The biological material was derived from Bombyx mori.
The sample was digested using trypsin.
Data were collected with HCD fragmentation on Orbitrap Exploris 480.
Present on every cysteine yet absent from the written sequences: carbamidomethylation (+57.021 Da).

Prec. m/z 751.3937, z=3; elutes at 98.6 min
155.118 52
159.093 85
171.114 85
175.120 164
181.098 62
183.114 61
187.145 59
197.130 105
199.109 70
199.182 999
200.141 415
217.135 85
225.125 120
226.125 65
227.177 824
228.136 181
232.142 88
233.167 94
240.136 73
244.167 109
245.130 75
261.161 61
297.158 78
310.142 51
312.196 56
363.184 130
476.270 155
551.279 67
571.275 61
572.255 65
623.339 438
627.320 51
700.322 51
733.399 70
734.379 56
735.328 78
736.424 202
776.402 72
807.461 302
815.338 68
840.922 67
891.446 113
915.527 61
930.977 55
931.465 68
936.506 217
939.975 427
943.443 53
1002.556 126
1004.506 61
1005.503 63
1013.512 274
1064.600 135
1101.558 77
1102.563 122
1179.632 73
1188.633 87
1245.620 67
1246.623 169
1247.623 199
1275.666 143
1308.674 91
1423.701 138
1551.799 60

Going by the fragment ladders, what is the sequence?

Precursor: m/z 751.3937; charge: 3+; neutral mass: 2251.159 Da.

In the y series, reading runs from the C-terminus and begins at water plus a proton (19.018):
y1 175.120: +156.102 = R
y2 232.142: +57.022 = G
y3 363.184: +131.042 = M
y4 476.270: +113.086 = L/I
y5 623.339: +147.069 = F
y6 736.424: +113.085 = L/I
y7 807.461: +71.037 = A
y8 936.506: +129.045 = E
y9 1064.600: +128.094 = K
y10 1179.632: +115.032 = D
y11 1308.674: +129.042 = E
y12 1423.701: +115.027 = D
y13 1551.799: +128.098 = K
Delta mass, final y ion to intact peptide (MH+): 700.37 = an unread stretch

These singly charged ions give only part of the sequence: [700.37]KDEDKEALFLMGR. Read L as L or I.

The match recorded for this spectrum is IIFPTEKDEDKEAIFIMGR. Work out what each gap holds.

IIFPTE weighs 700.380, for the gap of 700.37.
Whole peptide: calculated 2251.156 Da, measured 2251.159.

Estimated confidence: very strong
Peak identities: 171.11: PT-CO internal; 175.12: y1; 181.10: PT-H2O internal; 199.11: PT internal; 199.18: a2; 217.14: FP-CO internal; 227.18: b2; 232.14: y2; 233.17: IF-CO internal; 245.13: FP internal; 261.16: IF internal; 363.18: y3; 476.27: y4; 571.28: PTEKD internal; 623.34: y5; 700.32: PTEKDE internal; 736.42: y6; 776.40: y13++; 807.46: y7; 840.92: y14++; 891.45: y15++; 930.98: y16-H2O++; 931.47: y16-NH3++; 936.51: y8; 939.98: y16++; 1004.51: y17-H2O++; 1013.51: y17++; 1064.60: y9; 1179.63: y10; 1308.67: y11; 1423.70: y12; 1551.80: y13